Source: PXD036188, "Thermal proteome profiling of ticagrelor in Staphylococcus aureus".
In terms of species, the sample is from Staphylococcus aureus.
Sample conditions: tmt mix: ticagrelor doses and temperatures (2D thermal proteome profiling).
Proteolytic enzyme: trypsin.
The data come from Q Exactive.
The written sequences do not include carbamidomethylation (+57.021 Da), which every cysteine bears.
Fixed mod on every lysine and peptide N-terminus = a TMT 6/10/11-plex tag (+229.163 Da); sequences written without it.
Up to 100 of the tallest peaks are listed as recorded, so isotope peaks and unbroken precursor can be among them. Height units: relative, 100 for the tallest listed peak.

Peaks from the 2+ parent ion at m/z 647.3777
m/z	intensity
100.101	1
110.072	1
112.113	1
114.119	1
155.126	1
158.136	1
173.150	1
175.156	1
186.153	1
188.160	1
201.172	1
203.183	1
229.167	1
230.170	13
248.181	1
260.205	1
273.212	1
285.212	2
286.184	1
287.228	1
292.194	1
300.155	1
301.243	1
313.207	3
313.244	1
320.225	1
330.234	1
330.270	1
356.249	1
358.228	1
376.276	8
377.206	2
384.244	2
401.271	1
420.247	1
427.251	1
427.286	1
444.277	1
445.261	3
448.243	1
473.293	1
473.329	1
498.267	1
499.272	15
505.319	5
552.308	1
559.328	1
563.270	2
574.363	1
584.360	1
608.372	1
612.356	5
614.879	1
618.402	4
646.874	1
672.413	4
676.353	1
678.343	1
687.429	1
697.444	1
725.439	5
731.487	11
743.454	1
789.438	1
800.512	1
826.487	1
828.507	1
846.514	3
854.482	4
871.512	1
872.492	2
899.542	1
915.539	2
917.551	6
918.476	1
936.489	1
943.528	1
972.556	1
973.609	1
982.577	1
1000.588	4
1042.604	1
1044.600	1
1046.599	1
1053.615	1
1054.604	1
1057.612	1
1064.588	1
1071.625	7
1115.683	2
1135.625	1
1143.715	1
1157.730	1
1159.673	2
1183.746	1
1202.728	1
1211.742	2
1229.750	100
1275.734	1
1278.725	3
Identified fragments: 499.272 [b3-CH4SO], 230.170 [cleaved tag], 731.487 [y4], 376.276 [y1], 917.551 [y6], 505.319 [y2], 612.356 [b4-CH4SO], 725.439 [b5-CH4SO], 854.482 [b6-CH4SO], 618.402 [y3], 846.514 [y5], 563.270 [b3], 377.206 [b1], 384.244 [b2-CH4SO], 676.353 [b4], 789.438 [b5], 918.476 [b6], 448.243 [b2], 420.247 [a2], 828.507 [y5-H2O], 899.542 [y6-H2O]
Matches: {"M(+15.99)ADLLEK": "99%"}
Elemental formula: C51[13C]8H102N10[15N]2O17S
Intensity explained: 35%
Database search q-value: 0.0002
Source protein: Adenylosuccinate synthetase (purA, P65884)
Location: 147-153